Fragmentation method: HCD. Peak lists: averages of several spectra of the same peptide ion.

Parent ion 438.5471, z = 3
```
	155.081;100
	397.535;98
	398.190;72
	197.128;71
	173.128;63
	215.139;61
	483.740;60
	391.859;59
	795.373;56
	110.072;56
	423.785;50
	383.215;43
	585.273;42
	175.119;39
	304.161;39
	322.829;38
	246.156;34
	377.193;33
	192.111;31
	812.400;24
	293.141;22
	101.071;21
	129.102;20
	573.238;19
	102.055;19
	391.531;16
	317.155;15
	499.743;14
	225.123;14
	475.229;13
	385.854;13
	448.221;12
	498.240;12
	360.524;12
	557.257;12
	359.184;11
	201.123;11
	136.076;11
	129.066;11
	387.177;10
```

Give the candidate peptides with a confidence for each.
ELAM[Carbamidomethyl]QVSDHAR (confidence 90%); or [Carbamidomethyl]-ELAMQVSDHAR (confidence 10%)
The site of the modification is ambiguous.

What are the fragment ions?
y7-NH3++ at 398.19, a2+ at 215.14, y7-NH3+ at 795.37, imm(H) at 110.07, y3+ at 383.22, y5+ at 585.27, y1+ at 175.12, y2+ at 246.16, y3++ at 192.11, y7+ at 812.40, y5++ at 293.14, imm(Q) at 101.07, a1+ at 102.06, b2-H2O+ at 225.12, y4+ at 498.24

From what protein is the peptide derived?
ATP-dependent RNA helicase SrmB (srmB, P21507), residues 87 to 97.

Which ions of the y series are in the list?
y1, y2, y3, y4, y5 and y7.

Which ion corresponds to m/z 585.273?
The peak at m/z 585.273 comes from y5+, that is, the last 5 residues (SDHAR), charge 1+.